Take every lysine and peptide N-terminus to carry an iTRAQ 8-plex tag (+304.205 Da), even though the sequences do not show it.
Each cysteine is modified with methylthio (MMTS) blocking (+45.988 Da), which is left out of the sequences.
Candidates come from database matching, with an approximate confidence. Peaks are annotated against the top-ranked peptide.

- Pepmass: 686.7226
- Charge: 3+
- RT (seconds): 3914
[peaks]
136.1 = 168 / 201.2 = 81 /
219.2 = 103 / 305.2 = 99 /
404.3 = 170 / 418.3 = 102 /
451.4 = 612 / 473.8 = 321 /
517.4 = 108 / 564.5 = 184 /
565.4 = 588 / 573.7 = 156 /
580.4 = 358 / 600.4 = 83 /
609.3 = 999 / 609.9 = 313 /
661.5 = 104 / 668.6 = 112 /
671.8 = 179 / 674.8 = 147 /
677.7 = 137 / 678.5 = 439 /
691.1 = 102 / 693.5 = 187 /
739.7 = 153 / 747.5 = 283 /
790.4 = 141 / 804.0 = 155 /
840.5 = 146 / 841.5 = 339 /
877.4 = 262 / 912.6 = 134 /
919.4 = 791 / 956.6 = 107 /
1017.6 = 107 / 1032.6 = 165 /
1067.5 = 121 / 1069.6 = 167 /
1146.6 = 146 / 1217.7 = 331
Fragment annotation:
ion	m/z
y1	451.4
y2	565.4
y3	678.5
y4	841.5
y5	912.6
b1	404.3
b2	517.4
b5	790.4
b6	919.4
b7	1032.6
b8	1146.6
b8^2	573.7
b9	1217.7
b9^2	609.3
b10^2	691.1
b11^2	747.5
b9-18^2	600.4
imm(Y)	136.1
Likeliest peptide: VLGTDELNAYLNK
Certainty: confident
Lower-ranked matches: none
Mods: only the fixed ones
Elemental formula: C78[13C]14H152N22[15N]2O28
Calculated monoisotopic mass: 2057.1618 Da
Precursor error: -7.7 ppm
Cleavages seen: 10 of 12
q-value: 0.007
Residues the ladder does not order: G3-D5

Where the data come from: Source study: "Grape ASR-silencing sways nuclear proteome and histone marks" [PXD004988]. Sample species: Vitis vinifera. Cleaved with trypsin. The instrument used was LTQ Orbitrap Velos. Expect fragment mass errors of up to 0.5 m/z.